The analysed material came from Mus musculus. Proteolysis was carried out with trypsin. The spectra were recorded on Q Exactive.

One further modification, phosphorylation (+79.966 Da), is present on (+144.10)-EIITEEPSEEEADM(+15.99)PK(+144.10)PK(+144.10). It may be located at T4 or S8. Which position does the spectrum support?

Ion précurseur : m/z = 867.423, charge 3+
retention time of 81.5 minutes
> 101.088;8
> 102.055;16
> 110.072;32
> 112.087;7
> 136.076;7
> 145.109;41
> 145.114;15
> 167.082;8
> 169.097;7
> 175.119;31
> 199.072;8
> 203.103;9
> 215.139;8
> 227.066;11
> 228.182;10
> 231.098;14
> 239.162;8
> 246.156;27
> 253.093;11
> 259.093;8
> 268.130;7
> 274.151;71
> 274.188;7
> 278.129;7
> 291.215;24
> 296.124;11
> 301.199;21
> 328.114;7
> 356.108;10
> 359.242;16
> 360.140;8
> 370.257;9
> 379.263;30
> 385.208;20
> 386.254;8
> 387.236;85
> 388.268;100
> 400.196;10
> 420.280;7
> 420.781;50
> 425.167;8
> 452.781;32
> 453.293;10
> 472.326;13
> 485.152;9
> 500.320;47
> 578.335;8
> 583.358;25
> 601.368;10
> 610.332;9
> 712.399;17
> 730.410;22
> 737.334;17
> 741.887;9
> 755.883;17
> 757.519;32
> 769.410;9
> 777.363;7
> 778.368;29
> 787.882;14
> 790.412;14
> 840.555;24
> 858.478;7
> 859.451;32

The ions b4 at 601.368, b5 at 730.410 and b6 at 859.451 fit S8 and not T4. The modification is placed on S8, which gives (+144.10)-EIITEEPS(+79.97)EEEADM(+15.99)PK(+144.10)PK(+144.10).

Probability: 99%
Identified fragments: 102.055 is imm. E; 145.109 is whole tag; 203.103 is int. TE-CO; 215.139 is int. IT; 231.098 is int. TE; 246.156 is a1; 259.093 is int. EE; 274.151 is b1; 274.188 is y1-NH3; 291.215 is y1; 359.242 is a2; 360.140 is int. TEE; 370.257 is y2-H2O; 379.263 is y4^2; 387.236 is b2; 388.268 is y2; 420.781 is y5-CH4SO^2; 452.781 is y5^2; 472.326 is a3; 500.320 is b3; 578.335 is y8-CH4SO^2; 583.358 is b4-H2O; 601.368 is b4; 610.332 is y8^2; 712.399 is b5-H2O; 730.410 is b5; 757.519 is y4; 840.555 is y5-CH4SO; 859.451 is b6